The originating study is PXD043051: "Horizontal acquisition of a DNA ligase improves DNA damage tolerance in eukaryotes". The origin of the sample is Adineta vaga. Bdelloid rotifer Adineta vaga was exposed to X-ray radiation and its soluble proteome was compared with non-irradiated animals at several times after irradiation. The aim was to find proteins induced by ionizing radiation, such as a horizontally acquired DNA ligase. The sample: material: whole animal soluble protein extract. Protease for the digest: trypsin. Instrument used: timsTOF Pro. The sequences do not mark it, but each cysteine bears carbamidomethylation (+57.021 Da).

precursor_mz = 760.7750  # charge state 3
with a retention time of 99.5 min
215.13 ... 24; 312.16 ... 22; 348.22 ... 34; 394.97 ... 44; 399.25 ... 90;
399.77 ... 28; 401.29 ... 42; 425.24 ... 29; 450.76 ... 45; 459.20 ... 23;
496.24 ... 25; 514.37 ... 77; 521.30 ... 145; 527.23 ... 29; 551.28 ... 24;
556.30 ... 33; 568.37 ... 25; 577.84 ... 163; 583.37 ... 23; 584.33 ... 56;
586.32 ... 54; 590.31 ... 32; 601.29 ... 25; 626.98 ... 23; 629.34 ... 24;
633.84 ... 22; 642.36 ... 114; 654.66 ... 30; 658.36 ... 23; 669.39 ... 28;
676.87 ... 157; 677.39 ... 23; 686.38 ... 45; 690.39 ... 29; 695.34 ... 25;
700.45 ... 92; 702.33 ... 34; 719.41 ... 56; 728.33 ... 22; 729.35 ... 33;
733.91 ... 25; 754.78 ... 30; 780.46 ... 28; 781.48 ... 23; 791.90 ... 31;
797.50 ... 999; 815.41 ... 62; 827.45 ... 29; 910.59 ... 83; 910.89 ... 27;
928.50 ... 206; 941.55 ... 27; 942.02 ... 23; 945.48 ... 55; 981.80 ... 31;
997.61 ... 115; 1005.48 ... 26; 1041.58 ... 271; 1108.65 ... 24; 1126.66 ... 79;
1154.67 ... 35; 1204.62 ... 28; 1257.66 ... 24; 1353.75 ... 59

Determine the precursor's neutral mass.
Computed: 2279.303 Da. Method: (m/z − 1.00728) × 3.

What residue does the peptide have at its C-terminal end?
R, arginine.

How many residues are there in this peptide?
19 amino acid residues.

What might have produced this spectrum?
ITDEKDLIIIESLPWLLLR (0.99)

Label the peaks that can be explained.
312.16 (b3-H2O), 399.25 (y6(2+)), 401.29 (y3), 514.37 (y4), 521.30 (b9(2+)), 577.84 (b10(2+)), 633.84 (b11-NH3(2+)), 642.36 (b11(2+)), 676.87 (b12-H2O(2+)), 700.45 (y5), 702.33 (b6), 733.91 (b13-NH3(2+)), 754.78 (precursor-H2O(3+)), 781.48 (y13-NH3(2+)), 797.50 (y6), 815.41 (b7), 910.59 (y7), 928.50 (b8), 997.61 (y8), 1041.58 (b9), 1108.65 (y9-H2O), 1126.66 (y9), 1154.67 (b10)

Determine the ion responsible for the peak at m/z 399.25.
That's y6(2+) at m/z 399.25, in other words the last 6 residues (PWLLLR), charge 2+.

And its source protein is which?
Elongator complex protein 5 (JYZ213_LOCUS14699, A0A819RGZ6, Adineta steineri), residues 95 to 113; the same sequence is also encoded elsewhere (other genes: 5).